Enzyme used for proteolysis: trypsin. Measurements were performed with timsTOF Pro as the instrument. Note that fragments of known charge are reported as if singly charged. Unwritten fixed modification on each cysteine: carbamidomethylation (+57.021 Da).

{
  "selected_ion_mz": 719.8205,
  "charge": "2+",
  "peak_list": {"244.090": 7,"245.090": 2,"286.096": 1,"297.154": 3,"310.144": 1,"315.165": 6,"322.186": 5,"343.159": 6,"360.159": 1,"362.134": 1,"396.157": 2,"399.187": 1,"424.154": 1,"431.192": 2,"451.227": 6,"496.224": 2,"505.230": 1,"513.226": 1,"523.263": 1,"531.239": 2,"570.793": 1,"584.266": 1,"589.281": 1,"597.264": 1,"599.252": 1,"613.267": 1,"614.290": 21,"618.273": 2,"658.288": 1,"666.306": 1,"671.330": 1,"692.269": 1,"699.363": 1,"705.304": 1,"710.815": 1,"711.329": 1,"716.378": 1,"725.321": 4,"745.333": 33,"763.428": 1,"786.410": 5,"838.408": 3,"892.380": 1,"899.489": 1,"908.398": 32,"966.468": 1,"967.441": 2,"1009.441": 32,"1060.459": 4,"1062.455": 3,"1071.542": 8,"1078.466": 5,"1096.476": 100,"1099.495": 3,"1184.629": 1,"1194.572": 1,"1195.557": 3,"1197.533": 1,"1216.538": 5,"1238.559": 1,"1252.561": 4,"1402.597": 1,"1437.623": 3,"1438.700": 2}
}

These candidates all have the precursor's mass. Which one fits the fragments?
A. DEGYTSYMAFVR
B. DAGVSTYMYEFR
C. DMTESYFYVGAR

B, i.e. DAGVSTYMYEFR.

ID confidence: 99%
Peak identities:
322.186: y2
451.227: y3
614.290: y4
745.333: y5
908.398: y6
1009.441: y7
505.230: y7++
1096.476: y8
1195.557: y9
1252.561: y10
244.090: b3
343.159: b4
531.239: b6
597.264: y4-NH3
496.224: y7-H2O++
1078.466: y8-H2O
618.273: y10-NH3++
513.226: b6-H2O
315.165: a4
710.815: precursor-H2O++
396.157: int(TYM)
424.154: int(MYE)